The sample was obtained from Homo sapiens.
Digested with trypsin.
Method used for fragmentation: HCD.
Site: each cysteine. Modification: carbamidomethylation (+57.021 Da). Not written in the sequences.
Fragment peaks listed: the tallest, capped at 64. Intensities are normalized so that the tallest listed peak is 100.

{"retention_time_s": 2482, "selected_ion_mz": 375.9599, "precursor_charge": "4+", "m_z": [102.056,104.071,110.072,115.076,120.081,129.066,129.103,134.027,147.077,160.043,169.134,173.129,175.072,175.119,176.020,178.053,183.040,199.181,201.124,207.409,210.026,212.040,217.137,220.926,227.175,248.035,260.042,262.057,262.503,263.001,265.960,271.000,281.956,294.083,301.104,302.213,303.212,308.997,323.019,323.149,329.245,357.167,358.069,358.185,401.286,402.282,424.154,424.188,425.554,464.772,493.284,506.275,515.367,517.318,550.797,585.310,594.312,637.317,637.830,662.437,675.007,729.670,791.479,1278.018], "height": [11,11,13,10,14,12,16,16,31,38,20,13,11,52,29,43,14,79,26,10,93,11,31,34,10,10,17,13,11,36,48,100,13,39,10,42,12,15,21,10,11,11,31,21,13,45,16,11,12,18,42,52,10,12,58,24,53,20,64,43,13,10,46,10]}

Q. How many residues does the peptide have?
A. A total of 13 residues.

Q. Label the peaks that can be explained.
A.
- 102.056: Imm-E
- 110.072: Imm-H
- 120.081: Imm-F
- 175.119: y1
- 199.181: a2
- 227.175: b2
- 303.212: y2
- 402.282: y3
- 425.554: y11(3+)
- 464.772: y7(2+)
- 493.284: y8(2+)
- 515.367: y4
- 550.797: y9(2+)
- 585.310: y10-H2O(2+)
- 594.312: y10(2+)
- 637.830: y11(2+)
- 662.437: y5
- 791.479: y6

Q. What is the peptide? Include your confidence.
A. LISSDGHEFIVKR, 99%